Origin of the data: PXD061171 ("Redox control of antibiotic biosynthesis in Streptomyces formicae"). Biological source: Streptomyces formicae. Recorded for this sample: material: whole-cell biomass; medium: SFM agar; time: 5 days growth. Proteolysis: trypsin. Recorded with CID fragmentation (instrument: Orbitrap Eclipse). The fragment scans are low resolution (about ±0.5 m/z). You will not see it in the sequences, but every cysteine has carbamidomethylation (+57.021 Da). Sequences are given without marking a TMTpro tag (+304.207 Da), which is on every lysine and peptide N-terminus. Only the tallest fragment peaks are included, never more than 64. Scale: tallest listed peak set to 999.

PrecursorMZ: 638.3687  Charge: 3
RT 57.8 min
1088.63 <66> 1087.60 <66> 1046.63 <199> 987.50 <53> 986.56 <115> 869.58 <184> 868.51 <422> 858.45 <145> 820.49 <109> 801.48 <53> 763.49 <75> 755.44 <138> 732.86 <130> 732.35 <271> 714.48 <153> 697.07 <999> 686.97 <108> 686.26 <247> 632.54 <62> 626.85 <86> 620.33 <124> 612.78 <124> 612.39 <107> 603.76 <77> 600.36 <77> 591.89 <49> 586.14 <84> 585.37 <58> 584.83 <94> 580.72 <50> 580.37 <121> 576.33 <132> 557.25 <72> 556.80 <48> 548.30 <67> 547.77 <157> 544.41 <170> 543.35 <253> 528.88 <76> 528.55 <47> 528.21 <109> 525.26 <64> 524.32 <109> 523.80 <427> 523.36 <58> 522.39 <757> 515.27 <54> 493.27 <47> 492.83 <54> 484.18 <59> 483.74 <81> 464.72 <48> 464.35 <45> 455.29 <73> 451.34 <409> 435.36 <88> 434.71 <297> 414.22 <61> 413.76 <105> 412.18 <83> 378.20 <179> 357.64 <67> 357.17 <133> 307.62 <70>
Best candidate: ATHVITGAGSGIGAAVAR
Chance of being right: 99%
Next best: n/a
PTMs: only the fixed ones | Theoretical neutral mass: 1912.0815 Da | Explained intensity: 13% | Cleavages seen: 7 of 17 | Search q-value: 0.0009 | Protein: L-fuco-beta-pyranose dehydrogenase (KY5_5650, A0A291QGI6) | Taxon: Streptomyces formicae | Precursor neutral mass: 1912.084 Da | Order not shown by the fragments: A1-V4, G11-R18
Peak annotations:
714.48  y8
801.48  y9
858.45  y10
986.56  y12
1087.60  y13
357.17  b4++
413.76  b5++
464.35  b6++
492.83  b7++
528.55  b8++
556.80  b9++
600.36  b10++
632.54  p-H2O+++
987.50  y12 iso1